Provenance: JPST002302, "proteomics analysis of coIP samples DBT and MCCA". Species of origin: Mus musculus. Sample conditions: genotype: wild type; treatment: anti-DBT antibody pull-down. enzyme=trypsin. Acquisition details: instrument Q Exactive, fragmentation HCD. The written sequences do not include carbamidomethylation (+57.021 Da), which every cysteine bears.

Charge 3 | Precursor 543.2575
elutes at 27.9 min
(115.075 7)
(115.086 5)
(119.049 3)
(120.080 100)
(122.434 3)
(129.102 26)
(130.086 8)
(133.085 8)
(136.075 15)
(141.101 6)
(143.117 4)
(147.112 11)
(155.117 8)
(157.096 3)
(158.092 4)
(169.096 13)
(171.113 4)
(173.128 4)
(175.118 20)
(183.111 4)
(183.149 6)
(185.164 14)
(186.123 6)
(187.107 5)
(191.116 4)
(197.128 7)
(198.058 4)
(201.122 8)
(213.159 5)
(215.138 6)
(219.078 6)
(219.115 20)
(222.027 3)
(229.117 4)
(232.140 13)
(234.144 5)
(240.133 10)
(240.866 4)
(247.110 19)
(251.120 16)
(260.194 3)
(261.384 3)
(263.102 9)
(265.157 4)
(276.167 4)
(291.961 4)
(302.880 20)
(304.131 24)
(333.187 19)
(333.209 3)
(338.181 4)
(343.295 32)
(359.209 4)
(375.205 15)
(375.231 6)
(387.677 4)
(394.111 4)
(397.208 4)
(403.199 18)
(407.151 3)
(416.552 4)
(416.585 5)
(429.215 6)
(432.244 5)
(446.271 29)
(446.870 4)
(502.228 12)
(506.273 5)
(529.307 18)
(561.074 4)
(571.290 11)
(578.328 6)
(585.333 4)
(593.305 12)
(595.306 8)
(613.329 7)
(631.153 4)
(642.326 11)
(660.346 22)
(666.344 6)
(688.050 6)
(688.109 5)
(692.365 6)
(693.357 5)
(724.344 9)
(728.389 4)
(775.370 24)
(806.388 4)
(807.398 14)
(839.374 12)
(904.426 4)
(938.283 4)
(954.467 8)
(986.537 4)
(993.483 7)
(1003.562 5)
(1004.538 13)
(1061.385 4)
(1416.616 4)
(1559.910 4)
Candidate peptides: {"M[Oxidation]VGVPAAFDMM[Oxidation]LTGR": "almost certain, 98%"}
Mods: oxidation on M1 and oxidation on M11
Chemical formula: C69H114N18O21S3
Calculated monoisotopic mass: 1626.7568 Da
Error: -3.8 ppm
Explained intensity: 47%
Species: Mus musculus
Observed mass: 1626.751 Da
Order taken from the database: M1-V2, P5-A6
Explained peaks: immonium F = 120.080, y1-NH3 = 158.092, y1 = 175.118, b2-CH4SO = 183.111, a2 = 219.115, y2 = 232.140, b3-CH4SO = 240.133, b2 = 247.110, b3 = 304.131, y3 = 333.187, a4 = 375.205, int. DMM[Oxidation] = 394.111, b4 = 403.199, y4 = 446.271, int. PAAFD = 502.228, y5-CH4SO = 529.307, b6 = 571.290, b7-CH4SO = 578.328, y5 = 593.305, b7 = 642.326, y6-CH4SO = 660.346, y6 = 724.344, y7-CH4SO = 775.370, y7 = 839.374, b9 = 904.426, y9-CH4SO = 993.483